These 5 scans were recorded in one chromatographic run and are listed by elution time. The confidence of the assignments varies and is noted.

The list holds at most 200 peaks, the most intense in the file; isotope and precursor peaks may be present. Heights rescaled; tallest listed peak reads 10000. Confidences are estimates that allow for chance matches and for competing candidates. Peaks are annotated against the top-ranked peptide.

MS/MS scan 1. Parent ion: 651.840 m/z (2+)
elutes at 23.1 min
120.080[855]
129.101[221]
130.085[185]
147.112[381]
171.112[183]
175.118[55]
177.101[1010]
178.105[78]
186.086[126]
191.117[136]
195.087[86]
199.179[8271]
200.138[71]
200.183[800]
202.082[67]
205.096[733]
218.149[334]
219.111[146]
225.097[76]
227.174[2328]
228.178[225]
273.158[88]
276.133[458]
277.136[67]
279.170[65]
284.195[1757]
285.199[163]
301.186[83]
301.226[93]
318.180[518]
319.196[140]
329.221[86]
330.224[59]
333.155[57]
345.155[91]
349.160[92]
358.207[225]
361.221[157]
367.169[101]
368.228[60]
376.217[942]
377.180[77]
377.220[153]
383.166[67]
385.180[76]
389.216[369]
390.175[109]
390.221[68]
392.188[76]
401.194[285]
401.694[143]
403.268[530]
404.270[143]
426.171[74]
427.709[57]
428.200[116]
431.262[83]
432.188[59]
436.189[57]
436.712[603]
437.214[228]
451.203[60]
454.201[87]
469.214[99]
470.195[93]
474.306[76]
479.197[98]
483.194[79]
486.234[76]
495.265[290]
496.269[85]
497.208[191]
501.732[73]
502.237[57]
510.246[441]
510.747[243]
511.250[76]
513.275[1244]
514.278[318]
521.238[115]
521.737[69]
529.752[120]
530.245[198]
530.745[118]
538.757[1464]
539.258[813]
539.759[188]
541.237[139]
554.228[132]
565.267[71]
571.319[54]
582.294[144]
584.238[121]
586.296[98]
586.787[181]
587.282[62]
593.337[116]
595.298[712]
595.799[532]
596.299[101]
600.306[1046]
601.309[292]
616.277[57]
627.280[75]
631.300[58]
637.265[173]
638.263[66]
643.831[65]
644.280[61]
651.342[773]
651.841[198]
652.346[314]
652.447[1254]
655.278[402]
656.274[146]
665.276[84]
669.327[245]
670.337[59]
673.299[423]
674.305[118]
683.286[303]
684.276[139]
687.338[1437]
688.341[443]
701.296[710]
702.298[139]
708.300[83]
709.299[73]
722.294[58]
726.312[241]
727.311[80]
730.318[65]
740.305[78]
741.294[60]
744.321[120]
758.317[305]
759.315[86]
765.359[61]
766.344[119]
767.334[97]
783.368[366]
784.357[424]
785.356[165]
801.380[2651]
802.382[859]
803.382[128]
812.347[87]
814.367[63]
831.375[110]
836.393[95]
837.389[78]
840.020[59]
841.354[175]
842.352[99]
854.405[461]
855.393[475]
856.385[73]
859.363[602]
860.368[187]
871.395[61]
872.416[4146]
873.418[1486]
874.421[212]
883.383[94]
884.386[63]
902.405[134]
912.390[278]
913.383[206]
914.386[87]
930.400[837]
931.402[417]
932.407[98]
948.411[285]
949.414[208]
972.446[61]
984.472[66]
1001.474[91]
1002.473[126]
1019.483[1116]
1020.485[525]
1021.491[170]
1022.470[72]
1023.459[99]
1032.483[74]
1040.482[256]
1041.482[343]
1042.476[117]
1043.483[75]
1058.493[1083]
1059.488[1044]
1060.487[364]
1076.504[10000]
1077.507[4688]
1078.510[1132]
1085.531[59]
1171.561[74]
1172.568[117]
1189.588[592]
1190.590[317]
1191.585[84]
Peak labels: imm(F) 120.080; y1-H2O 129.101; y1-NH3 130.085; y1 147.112; int IG 171.112; int GF-CO 177.101; int GF-CO isotope 178.105; int AN 186.086; int FA-CO 191.117; int HG 195.087; a2 199.179; y2-H2O 200.138; a2 isotope 200.183; int NS 202.082; int GF 205.096; y2 218.149; int FA 219.111; int SH 225.097; b2 227.174; b2 isotope 228.178; int GFA 276.133; int GFA isotope 277.136; b3 284.195; b3 isotope 285.199; y3-H2O 301.186; int IGF 318.180; y3 319.196; int FAN 333.155; y4-H2O 358.207; int HGTA 367.169; y4 376.217; y4 isotope 377.220; int SHGT 383.166; int IGFA 389.216; int GFAN 390.175; int IGFA isotope 390.221; y8-H2O 2+ 392.188; y8 2+ 401.194; y8 2+ isotope 401.694; a4 403.268; a4 isotope 404.270; int NSSH 426.171; y9-H2O 2+ 427.709; y9-NH3 2+ 428.200; b4 431.262; y9 2+ 436.712; y9 2+ isotope 437.214; y5-H2O 495.265; y5-H2O isotope 496.269; y10-NH3 2+ 501.732; y10-NH3 2+ isotope 502.237; y10 2+ 510.246; y10 2+ isotope 510.747; y10 2+ 2nd isotope 511.250; y5 513.275; y5 isotope 514.278; y11-H2O 2+ 529.752; y11-NH3 2+ 530.245; y11-NH3 2+ isotope 530.745; y11 2+ 538.757; y11 2+ isotope 539.258; y11 2+ 2nd isotope 539.759; y6-H2O 582.294; y12-H2O 2+ 586.296; y12-NH3 2+ 586.787; y12 2+ 595.298; y12 2+ isotope 595.799; y12 2+ 2nd isotope 596.299; y6 600.306; y6 isotope 601.309; prec 2+ 651.841; prec 2+ isotope 652.346; y7-H2O 669.327; y7 687.338; y7 isotope 688.341; y8-H2O 783.368; y8-NH3 784.357; y8-NH3 isotope 785.356; y8 801.380; y8 isotope 802.382; y8 2nd isotope 803.382; y9-H2O 854.405; y9-NH3 855.393; y9 872.416; y9 isotope 873.418; y9 2nd isotope 874.421; y10-H2O 1001.474; y10 1019.483; y10 isotope 1020.485; y10 2nd isotope 1021.491; y11-H2O 1058.493; y11-H2O isotope 1059.488; y11-H2O 2nd isotope 1060.487; y11 1076.504; y11 isotope 1077.507; y11 2nd isotope 1078.510; b11 1085.531; y12-NH3 1172.568; y12 1189.588; y12 isotope 1190.590; y12 2nd isotope 1191.585
Leading candidate: IIGFANSSHGTAK
Posterior probability: 99%
Molecular formula: C57H91N17O18
Intensity explained: 82%

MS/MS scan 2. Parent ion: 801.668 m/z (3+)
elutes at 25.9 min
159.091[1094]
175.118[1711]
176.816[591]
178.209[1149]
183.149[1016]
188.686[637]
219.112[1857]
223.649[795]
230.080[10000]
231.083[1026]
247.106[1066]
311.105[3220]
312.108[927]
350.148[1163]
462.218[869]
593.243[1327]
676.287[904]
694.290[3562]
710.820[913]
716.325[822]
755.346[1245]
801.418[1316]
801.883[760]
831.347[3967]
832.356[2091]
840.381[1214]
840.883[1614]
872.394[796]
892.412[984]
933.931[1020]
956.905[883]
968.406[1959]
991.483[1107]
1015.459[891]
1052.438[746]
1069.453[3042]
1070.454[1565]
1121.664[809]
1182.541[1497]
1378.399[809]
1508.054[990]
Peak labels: imm(W) 159.091; y1 175.118; b2-CH4SO 247.106; b2 311.105; b2 isotope 312.108; int YW 350.148; y5 593.243; y6 694.290; y12-H2O 2+ 710.820; y13 2+ 755.346; y7 831.347; y7 isotope 832.356; y16-NH3 2+ 956.905; y8 968.406; y9 1069.453; y9 isotope 1070.454; y10 1182.541
Leading candidate: YM(+15.99)YWSM(+15.99)AQQLTHHTSNGC(+57.02)R
Posterior probability: 99%
Molecular formula: C101H147N31O32S3
Intensity explained: 49%

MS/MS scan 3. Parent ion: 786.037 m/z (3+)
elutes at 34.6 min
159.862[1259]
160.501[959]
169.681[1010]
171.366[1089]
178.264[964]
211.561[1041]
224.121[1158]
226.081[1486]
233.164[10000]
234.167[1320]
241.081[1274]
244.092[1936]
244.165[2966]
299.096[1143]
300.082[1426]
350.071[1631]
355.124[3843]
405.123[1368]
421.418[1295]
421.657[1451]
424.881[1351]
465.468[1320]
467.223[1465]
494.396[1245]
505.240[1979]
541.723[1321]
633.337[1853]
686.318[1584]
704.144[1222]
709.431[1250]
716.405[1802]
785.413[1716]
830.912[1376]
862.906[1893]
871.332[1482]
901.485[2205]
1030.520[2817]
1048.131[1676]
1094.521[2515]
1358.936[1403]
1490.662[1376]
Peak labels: a2 233.164; a2 isotope 234.167; y2 244.165; int SDSD 405.123; y4 505.240; y5 633.337; y6-CH4SO 716.405; y15-CH4SO 2+ 830.912; y15 2+ 862.906; y8-CH4SO 901.485; y9-CH4SO 1030.520; y9 1094.521
Leading candidate: FIQENLSDSDIENAFKNM(+15.99)PK
Posterior probability: 90%
Molecular formula: C102H158N26O36S
Intensity explained: 44%

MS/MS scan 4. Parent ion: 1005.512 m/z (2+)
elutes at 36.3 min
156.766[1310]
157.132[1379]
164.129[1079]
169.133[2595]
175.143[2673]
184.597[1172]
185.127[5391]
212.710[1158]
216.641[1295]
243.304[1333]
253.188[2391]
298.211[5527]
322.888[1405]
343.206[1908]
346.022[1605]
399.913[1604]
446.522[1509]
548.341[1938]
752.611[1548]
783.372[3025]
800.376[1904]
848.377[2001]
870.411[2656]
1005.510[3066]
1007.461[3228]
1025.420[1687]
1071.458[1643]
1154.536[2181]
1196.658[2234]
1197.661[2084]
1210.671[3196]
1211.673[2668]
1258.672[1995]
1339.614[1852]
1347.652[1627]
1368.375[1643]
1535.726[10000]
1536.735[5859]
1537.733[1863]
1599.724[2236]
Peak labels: a2 157.132; b2 185.127; b3 298.211; y3 343.206; y7-CH4SO 783.372; y15 2+ 800.376; y8-CH4SO 870.411; prec 2+ 1005.510; y9-CH4SO 1007.461; y9 1071.458; y10-CH4SO 1154.536; y13-CH4SO 1339.614; y15-CH4SO 1535.726; y15-CH4SO isotope 1536.735; y15-CH4SO 2nd isotope 1537.733; y15 1599.724
Leading candidate: ALILPVGGAFHSPM(+15.99)MEPAR
Posterior probability: 55%
Alternative assignments: ALILPVGGAFHSPMM(+15.99)EPAR (35%)

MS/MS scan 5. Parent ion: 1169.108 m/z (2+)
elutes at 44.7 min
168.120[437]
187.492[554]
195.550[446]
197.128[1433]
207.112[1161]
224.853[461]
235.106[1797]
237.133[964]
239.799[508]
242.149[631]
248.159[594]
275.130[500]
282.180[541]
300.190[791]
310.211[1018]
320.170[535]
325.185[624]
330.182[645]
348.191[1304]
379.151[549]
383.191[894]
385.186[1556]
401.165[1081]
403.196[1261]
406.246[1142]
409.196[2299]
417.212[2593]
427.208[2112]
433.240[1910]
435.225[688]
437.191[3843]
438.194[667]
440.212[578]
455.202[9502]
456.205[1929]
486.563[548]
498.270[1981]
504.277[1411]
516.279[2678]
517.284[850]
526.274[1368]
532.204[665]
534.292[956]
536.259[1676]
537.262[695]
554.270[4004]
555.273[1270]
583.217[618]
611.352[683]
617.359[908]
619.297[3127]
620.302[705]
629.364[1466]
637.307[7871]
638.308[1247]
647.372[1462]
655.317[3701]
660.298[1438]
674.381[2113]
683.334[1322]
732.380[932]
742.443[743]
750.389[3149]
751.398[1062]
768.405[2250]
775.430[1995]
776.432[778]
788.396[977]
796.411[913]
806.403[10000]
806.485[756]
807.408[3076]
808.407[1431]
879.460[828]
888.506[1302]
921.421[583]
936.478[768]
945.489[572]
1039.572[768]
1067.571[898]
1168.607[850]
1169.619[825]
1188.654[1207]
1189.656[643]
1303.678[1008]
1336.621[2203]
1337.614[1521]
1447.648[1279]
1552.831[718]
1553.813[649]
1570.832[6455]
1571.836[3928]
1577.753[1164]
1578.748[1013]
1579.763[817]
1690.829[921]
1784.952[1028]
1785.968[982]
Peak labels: a2 207.112; b2 235.106; int ISV-H2O 282.180; int ISV 300.190; b3-H2O 330.182; b3 348.191; int DPST 401.165; y3 406.246; b4-H2O 417.212; b4 435.225; int INDP 440.212; b5-H2O 516.279; b5-H2O isotope 517.284; int PSTDM 532.204; b5 534.292; b6-H2O 629.364; b6 647.372; y12-NH3 2+ 660.298; b7-H2O 742.443; y7-H2O 788.396; y7 806.403; y7 isotope 807.408; y7 2nd isotope 808.407; y8 921.421; y12 1336.621; y12 isotope 1337.614; y13-NH3 1447.648; y14 1577.753; y14 isotope 1578.748; y14 2nd isotope 1579.763; y15 1690.829
Leading candidate: SFISVLILQGMINDPSTDMKK
Posterior probability: 99%
Molecular formula: C103H173N25O32S2
Intensity explained: 31%

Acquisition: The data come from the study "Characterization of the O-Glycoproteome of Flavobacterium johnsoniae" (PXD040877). The material is from Flavobacterium johnsoniae UW101. Recorded for this sample: strain: UW101; material: soluble fraction; extract: SDS-PAGE gel bands, trypsin digest. Digestion: trypsin. Measured on Orbitrap Fusion Lumos.